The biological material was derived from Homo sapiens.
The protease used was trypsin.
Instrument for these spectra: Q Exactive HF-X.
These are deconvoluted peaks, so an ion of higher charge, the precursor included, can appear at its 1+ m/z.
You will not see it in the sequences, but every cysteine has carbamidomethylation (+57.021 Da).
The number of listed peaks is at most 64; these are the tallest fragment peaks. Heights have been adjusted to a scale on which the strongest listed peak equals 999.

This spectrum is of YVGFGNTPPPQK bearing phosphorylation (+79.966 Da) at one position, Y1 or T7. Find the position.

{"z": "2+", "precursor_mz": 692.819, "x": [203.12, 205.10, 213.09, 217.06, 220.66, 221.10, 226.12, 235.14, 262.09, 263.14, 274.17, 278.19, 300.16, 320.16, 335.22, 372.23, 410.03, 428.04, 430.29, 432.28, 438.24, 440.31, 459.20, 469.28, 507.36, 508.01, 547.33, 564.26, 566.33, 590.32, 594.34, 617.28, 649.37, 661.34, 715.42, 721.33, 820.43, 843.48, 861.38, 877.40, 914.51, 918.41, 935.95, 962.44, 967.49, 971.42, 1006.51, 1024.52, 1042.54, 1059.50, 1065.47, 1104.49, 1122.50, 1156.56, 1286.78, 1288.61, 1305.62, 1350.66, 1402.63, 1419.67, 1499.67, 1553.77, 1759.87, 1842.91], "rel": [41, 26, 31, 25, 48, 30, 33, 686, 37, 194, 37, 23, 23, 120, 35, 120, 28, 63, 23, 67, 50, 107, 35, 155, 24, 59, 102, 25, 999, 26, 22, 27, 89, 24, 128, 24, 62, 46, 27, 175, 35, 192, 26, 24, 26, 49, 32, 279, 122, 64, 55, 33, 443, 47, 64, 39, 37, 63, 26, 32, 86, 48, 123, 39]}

The position is T7, as in YVGFGNT[+79.9663]PPPQK. The site that agrees with b2 at 263.14, y8 at 918.41 and y10 at 1122.50 is T7 and not Y1.

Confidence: very strong, 99%
Peak assignments: internal-GF (205.10); internal-PQ (226.12); a2 (235.14); b2 (263.14); b3 (320.16); y3 (372.23); y4 (469.28); y5 (566.33); y6-98 (649.37); b7-98 (721.33); y8-98 (820.43); y7 (861.38); y8 (918.41); y9-98 (967.49); y10-98 (1024.52); y9 (1065.47); y10-18 (1104.49); y10 (1122.50)